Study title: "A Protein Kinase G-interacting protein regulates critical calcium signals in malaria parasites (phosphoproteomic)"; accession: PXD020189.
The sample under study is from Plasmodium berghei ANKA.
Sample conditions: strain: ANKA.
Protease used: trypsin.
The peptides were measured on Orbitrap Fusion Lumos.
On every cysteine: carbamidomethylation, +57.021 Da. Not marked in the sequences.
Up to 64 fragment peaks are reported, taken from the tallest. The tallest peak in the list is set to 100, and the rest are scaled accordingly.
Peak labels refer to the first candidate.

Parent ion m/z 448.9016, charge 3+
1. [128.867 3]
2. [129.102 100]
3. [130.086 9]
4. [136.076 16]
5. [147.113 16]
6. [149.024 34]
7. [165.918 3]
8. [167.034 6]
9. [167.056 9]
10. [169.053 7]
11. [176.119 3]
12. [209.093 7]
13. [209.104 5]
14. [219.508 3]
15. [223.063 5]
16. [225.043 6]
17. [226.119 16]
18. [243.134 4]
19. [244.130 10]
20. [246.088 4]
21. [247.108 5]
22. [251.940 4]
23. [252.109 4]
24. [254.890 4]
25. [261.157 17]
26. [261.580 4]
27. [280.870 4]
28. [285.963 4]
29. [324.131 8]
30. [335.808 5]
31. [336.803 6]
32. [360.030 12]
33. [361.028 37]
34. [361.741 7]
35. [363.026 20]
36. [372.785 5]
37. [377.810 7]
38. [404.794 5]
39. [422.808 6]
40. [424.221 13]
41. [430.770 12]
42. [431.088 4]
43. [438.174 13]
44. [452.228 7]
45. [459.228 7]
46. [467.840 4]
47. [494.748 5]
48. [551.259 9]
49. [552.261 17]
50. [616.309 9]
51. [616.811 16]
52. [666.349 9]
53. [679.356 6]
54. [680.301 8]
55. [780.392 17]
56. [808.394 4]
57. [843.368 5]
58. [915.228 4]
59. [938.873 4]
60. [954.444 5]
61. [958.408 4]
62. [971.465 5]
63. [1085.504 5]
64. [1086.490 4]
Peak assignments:
mz,ion
129.102,y1-H2O
130.086,y1-NH3
136.076,Y immonium
147.113,y1
244.130,y2-NH3
261.157,y2
324.131,internal-DAH
424.221,y3
438.174,internal-DAHN
452.228,internal-KDAH
459.228,y7²⁺
494.748,y8²⁺
552.261,y9²⁺
616.309,y10²⁺
666.349,y5
679.356,b6
780.392,y6
971.465,y8-NH3
1085.504,y9-H2O
1086.490,y9-NH3
Putative peptide: IKDAHNIEYNK
Reliability: confident, 99%
Molecular formula: C59H93N17O19
Error: -0.3 ppm
Explained intensity: 47%
Backbone bonds with an ion: 9 of 10
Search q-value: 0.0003
Protein match: Structural maintenance of chromosomes protein (PBANKA_1108700, A0A509ALR5)
Neutral mass: 1343.683 Da